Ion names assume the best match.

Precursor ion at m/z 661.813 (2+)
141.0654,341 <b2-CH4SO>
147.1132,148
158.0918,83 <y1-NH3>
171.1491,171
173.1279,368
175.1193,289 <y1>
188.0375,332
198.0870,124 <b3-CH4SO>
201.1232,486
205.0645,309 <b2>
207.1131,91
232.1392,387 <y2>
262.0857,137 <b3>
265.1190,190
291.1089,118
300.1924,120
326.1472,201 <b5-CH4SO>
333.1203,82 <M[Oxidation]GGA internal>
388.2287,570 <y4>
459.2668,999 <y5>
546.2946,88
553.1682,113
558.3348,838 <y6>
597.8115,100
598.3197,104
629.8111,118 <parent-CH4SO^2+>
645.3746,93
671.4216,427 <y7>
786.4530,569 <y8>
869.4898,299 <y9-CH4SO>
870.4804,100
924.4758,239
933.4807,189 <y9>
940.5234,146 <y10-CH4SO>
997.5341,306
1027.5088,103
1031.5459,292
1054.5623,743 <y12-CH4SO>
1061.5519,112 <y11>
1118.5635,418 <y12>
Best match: GM[Oxidation]GGAM[Oxidation]DLVAGVGR
Posterior probability: 0.99
Modified residues: oxidation on M2 and oxidation on M6
Elemental formula: C52H91N17O19S2
Theoretical neutral mass: 1321.6119 Da

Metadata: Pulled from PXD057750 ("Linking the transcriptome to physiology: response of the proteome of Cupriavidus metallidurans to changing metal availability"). Sample from Cupriavidus metallidurans CH34. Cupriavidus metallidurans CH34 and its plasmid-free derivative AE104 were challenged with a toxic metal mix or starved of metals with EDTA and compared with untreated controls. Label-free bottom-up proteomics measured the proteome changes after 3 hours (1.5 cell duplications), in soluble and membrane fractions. Cleavage enzyme: trypsin. Tandem mass spectra were obtained on Orbitrap Exploris 480 by means of HCD fragmentation.